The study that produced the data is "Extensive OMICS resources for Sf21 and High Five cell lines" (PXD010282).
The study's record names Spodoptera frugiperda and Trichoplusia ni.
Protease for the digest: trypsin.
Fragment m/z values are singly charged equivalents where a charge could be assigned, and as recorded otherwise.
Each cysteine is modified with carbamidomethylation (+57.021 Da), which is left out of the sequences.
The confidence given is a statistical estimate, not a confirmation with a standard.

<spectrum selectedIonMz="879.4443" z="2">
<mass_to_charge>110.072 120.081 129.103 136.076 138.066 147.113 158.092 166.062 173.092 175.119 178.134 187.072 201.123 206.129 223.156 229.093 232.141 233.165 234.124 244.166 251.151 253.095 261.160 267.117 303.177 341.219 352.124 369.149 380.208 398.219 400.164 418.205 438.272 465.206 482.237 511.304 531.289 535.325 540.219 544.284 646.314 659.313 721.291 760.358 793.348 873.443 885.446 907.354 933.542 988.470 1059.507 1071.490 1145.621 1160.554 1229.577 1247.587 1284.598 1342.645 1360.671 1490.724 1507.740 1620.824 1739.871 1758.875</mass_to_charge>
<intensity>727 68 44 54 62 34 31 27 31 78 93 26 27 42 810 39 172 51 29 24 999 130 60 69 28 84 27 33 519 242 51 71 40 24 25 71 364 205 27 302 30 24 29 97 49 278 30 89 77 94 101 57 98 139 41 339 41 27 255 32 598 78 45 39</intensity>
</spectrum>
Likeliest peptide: HLFLSTADINDIGEGR
Assignment confidence: near certain, 99%
Other possibilities: n/a
Mods: none
Elemental formula: C76H120N22O26
Theoretical neutral mass: 1756.8744 Da
Backbone bonds with an ion: 14 of 15
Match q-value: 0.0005
Residues whose order the peaks leave open: G13-E14
Peaks accounted for: 175.119 -> y1, 232.141 -> y2, 418.205 -> y4, 531.289 -> y5, 646.314 -> y6, 760.358 -> y7, 873.443 -> y8, 988.470 -> y9, 1059.507 -> y10, 1160.554 -> y11, 1247.587 -> y12, 1360.671 -> y13, 1507.740 -> y14, 1620.824 -> y15, 251.151 -> b2, 398.219 -> b3, 511.304 -> b4, 885.446 -> b8, 158.092 -> y1-NH3, 1229.577 -> y12-H2O, 1490.724 -> y14-NH3, 380.208 -> b3-H2O, 223.156 -> a2, 173.092 -> internal-TA, 187.072 -> internal-AD, 201.123 -> internal-LS, 233.165 -> internal-LF-CO, 261.160 -> internal-LF, 110.072 -> H immonium, 120.081 -> F immonium